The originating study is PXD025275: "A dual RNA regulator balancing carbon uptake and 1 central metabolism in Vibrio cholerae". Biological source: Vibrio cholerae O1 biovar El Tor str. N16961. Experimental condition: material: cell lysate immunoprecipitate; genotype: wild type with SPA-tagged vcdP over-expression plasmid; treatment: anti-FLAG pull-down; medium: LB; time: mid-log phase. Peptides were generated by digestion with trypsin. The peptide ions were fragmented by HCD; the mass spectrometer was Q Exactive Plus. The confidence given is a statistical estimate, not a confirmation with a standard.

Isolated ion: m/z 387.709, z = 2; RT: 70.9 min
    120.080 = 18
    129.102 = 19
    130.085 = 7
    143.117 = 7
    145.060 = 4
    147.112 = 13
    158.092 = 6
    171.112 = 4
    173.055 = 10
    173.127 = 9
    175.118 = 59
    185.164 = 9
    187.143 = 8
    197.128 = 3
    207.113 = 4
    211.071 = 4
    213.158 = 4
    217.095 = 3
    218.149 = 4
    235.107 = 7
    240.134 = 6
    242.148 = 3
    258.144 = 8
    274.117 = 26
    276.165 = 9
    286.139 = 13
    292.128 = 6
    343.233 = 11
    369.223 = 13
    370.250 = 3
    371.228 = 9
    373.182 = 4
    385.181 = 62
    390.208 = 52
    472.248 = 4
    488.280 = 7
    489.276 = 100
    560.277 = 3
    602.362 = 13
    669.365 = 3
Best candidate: DGLVNTR (confident)
PTMs: none; Molecular formula: C31H55N11O12; Calculated mass: 773.4032 Da; Backbone bonds with an ion: 5 of 6; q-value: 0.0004; From protein: Transcriptional activator HlyU (hlyU, P52695); Location: 71-77
Ion assignments: 143.117 -> internal-GL-CO | 145.060 -> a2 | 158.092 -> y1-NH3 | 171.112 -> internal-GL | 173.055 -> b2 | 175.118 -> y1 | 185.164 -> internal-LV-CO | 213.158 -> internal-LV | 258.144 -> a3 | 276.165 -> y2 | 286.139 -> b3 | 373.182 -> y3-NH3 | 390.208 -> y3 | 472.248 -> y4-NH3 | 489.276 -> y4 | 602.362 -> y5